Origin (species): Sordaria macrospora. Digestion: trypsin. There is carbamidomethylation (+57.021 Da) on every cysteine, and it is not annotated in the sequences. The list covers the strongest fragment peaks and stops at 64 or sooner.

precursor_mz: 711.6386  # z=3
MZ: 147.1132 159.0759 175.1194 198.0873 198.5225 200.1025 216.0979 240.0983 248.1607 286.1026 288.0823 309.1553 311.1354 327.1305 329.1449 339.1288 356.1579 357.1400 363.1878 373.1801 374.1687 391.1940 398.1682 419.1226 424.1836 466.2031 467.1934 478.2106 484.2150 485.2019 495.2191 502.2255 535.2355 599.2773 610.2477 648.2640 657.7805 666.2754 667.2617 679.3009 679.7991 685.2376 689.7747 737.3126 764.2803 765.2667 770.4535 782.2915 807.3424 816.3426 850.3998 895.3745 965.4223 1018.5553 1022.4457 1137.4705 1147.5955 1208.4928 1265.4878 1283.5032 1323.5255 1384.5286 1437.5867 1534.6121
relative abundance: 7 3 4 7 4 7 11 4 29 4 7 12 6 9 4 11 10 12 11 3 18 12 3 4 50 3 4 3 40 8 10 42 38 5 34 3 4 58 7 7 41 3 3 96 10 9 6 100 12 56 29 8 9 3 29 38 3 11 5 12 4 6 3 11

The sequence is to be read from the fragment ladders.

Precursor neutral mass is 2131.894 Da (m/z 711.6386, charge state 3+).

Reading the y ions from the C-terminus, with water plus a proton (19.018) as the start:
y1 147.1132: +128.0954 = K
y2 248.1607: +101.0475 = T
y3 363.1878: +115.0271 = D
y4 478.2106: +115.0228 = D
y5 535.2355: +57.0249 = G
y6 666.2754: +131.0399 = M
y7 737.3126: +71.0372 = A
y8 850.3998: +113.0872 = L/I
y9 965.4223: +115.0225 = D
y10 1022.4457: +57.0234 = G
y11 1137.4705: +115.0248 = D
y12 1208.4928: +71.0223 = A
y13 1323.5255: +115.0327 = D
y14 1437.5867: +114.0612 = N
From the last y ion to the intact peptide (MH+): 695.31 = a gap that this step does not resolve

b ions: N-terminus first, starting mass one proton (1.007):
b2 216.0979: +215.0906 = a gap that fits N + T, or Q + S (order open)
b4 374.1687: +158.0708 = a gap that fits A + S, or G + T (order open)
b5 502.2255: +128.0568 = Q
b6 599.2773: +97.0518 = P
b(n) 1283.5032: +684.2259 = a gap that this step does not resolve

b 599.2773 plus y 1437.5867 differs from the neutral mass plus two protons by 97.04 = P

Partial sequence: <215.0906><158.0708>QPPNDADGDLAMGDDTK. Any L could be I.

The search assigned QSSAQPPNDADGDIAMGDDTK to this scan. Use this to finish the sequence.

QS accounts for the 215.0906 gap (calc. 215.091).
SA accounts for the 158.0708 gap (calc. 158.069).
Its calculated mass is 2131.896 Da, and the precursor gives 2131.894.

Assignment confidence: very high, 99%
Peak assignments:
ion	m/z
y1	147.1132
int SA	159.0759
b2-H2O	198.0873
int AQ	200.1025
b2	216.0979
y2	248.1607
b3-NH3	286.1026
int DGD	288.0823
int PPN	309.1553
int PND	327.1305
b4-H2O	356.1579
b4-NH3	357.1400
y3	363.1878
b4	374.1687
int PNDA	398.1682
int MGDD	419.1226
int PPND	424.1836
y4	478.2106
b5-H2O	484.2150
b5-NH3	485.2019
int PPNDA	495.2191
b5	502.2255
y5	535.2355
b6	599.2773
int PPNDAD	610.2477
y6-H2O	648.2640
y6	666.2754
b7-NH3	679.3009
y7	737.3126
y16-H2O^2	807.3424
y16^2	816.3426
y8	850.3998
y9	965.4223
y10	1022.4457
y11	1137.4705
y12	1208.4928
b13-H2O	1265.4878
b13	1283.5032
y13	1323.5255
y14	1437.5867
y15	1534.6121